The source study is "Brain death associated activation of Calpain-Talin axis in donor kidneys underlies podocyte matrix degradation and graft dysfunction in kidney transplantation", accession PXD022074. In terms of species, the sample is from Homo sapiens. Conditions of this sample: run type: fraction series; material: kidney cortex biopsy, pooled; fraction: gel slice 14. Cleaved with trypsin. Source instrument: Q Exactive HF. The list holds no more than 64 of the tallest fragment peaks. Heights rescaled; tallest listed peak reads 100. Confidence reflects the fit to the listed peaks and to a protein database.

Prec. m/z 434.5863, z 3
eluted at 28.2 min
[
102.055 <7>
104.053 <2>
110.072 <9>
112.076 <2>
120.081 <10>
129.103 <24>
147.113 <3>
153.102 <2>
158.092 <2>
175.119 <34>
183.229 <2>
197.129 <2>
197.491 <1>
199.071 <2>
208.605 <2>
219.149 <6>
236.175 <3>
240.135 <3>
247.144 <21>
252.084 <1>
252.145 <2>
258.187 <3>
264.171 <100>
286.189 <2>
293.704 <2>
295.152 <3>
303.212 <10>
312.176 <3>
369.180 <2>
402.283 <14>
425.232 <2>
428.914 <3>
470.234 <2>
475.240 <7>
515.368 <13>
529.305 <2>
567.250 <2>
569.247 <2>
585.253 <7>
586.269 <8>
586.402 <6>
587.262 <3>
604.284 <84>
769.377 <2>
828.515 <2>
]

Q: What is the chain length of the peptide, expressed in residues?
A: 11 residues long.

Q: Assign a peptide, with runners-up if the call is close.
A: ESEKELALVKR [99%]

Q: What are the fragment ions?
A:
102.055 → a1
158.092 → y1-NH3
175.119 → y1
199.071 → b2-H2O
258.187 → y4 2+
286.189 → y2-NH3
293.704 → y5 2+
303.212 → y2
402.283 → y3
428.914 → precursor-NH3 3+
515.368 → y4
585.253 → b5-H2O
586.402 → y5
769.377 → b7-H2O
828.515 → y7

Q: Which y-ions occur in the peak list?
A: y1, y2, y3, y4, y5 and y7.

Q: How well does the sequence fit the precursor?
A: The computed m/z is 434.5856; the error is therefore +1.5 ppm.